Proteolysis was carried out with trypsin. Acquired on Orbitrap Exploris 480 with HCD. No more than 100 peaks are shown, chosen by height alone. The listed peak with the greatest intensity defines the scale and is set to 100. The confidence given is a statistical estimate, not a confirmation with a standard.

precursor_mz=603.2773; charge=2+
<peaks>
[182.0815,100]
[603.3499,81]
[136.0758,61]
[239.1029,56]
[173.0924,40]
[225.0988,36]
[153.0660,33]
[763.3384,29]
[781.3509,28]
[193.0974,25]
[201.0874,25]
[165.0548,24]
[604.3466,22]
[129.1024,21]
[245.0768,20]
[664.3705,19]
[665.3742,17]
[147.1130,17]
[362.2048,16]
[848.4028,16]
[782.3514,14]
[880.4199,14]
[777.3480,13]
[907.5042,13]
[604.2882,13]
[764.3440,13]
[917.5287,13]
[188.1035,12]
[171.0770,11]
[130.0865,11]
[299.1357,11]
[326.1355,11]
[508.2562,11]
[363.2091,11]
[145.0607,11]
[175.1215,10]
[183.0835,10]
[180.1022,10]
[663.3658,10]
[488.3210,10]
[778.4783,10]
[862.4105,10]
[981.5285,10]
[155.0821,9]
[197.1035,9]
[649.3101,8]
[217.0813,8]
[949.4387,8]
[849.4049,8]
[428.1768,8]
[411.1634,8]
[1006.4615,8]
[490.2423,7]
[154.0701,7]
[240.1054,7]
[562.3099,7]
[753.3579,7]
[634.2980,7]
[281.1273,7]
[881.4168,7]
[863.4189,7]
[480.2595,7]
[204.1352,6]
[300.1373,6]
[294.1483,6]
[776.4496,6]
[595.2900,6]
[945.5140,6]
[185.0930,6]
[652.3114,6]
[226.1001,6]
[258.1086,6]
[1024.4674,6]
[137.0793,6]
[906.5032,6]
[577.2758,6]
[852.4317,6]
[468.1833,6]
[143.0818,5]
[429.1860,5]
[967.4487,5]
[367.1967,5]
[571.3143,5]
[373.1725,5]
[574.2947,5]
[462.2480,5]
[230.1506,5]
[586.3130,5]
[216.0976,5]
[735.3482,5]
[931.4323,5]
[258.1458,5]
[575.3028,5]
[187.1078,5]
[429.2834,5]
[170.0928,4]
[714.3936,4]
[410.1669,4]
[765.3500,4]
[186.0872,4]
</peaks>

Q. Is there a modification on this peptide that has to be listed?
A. No.

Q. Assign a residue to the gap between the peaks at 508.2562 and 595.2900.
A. The match is serine (S): gap 87.0338, residue mass 87.0320.

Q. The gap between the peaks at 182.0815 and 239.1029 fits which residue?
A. A difference of 57.0214 is observed; it matches glycine (G), residue mass 57.0215.

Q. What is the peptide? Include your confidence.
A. EALGHSGEVSGY
Confidence in the match: 0.99
Also possible: -

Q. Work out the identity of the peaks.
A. 182.0815 is y1, 239.1029 is y2, 326.1355 is y3, 201.0874 is b2, 508.2562 is b5, 595.2900 is b6, 652.3114 is b7, 781.3509 is b8, 880.4199 is b9, 967.4487 is b10, 1024.4674 is b11, 490.2423 is b5-H2O, 577.2758 is b6-H2O, 634.2980 is b7-H2O, 763.3384 is b8-H2O, 862.4105 is b9-H2O, 949.4387 is b10-H2O, 1006.4615 is b11-H2O, 173.0924 is a2, 480.2595 is a5, 753.3579 is a8, 373.1725 is int SGEV, 411.1634 is int HSGE, 136.0758 is imm Y, 137.0793 is imm Y M+1, 183.0835 is y1 M+1, 240.1054 is y2 M+1, 764.3440 is b8-H2O M+1, 765.3500 is b8-H2O M+2, 782.3514 is b8 M+1, 863.4189 is b9-H2O M+1, 881.4168 is b9 M+1

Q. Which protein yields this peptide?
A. Low molecular mass lipoprotein PBMHP-6 (P09334), residues 234 to 245 (shared; other genes: 2).

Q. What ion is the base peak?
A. It is y1 at m/z 182.0815: the last residue (Y), charge 1+.